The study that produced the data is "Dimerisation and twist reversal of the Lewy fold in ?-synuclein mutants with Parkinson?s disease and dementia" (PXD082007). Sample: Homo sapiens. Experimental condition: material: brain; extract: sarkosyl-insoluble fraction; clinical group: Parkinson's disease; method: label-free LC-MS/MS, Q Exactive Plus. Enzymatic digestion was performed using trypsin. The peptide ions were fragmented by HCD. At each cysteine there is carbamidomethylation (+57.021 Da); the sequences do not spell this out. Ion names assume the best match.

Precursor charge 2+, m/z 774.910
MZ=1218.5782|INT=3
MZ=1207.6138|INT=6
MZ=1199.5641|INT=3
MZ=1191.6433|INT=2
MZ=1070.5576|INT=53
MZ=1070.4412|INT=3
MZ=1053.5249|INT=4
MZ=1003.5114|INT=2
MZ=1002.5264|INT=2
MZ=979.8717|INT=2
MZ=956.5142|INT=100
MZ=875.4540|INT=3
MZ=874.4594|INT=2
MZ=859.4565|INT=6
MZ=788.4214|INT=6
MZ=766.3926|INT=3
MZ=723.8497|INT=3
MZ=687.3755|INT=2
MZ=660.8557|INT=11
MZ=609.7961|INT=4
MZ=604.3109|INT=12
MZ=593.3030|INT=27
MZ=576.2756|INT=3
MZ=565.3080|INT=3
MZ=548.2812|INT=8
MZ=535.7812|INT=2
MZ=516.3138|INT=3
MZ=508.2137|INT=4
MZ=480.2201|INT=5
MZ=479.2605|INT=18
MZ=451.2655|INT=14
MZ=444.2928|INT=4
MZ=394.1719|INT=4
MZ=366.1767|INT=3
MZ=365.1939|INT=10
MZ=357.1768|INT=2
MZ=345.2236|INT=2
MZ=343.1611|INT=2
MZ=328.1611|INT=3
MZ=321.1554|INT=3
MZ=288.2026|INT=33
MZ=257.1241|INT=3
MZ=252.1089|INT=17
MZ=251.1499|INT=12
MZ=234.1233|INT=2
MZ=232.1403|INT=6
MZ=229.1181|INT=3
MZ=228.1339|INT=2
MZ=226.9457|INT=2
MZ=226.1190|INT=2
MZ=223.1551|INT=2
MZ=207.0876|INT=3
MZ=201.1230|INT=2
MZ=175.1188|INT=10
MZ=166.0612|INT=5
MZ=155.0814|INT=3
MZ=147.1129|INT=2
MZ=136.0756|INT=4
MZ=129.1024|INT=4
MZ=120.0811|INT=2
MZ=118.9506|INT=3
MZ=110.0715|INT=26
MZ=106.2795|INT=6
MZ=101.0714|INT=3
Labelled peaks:
  175.1188 y1+ +R
  232.1403 y2+ +G
  345.2236 y3+ +I
  444.2928 y4+ +V
  687.3755 y6+ +NE
  788.4214 y7+ +T
  859.4565 y8+ +A
  956.5142 y9+ +P
  1070.5576 y10+ +N
  535.7812 y10++
  1207.6138 y11+ +H
  604.3109 y11++
  660.8557 y12++ +I
  229.1181 b2+ +ID
  479.2605 b4+ +IH
  593.3030 b5+ +N
  1053.5249 y10-NH3+
  576.2756 b5-NH3+
  201.1230 a2+
  451.2655 a4+
  565.3080 a5+
  766.3926 prec-NH3++
  223.1551 IH-CO internal
  251.1499 IH internal
  252.1089 HN internal
  343.1611 NEV internal
  365.1939 IHN internal
  366.1767 DIH internal
  480.2201 DIHN internal
  110.0715 H immonium
Suggested sequence: IDIHNPATNEVIGR 99%
Modifications: none; Theoretical neutral mass: 1547.8056 Da; Matched intensity: 74%; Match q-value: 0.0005; Protein match: Methylmalonate-semialdehyde/malonate-semialdehyde dehydrogenase [acylating], mitochondrial (ALDH6A1, Q02252); Species: Homo sapiens; Peptide ends: one end was not made by the enzyme; Order not fixed by the main ion series: I1-D2, N9-E10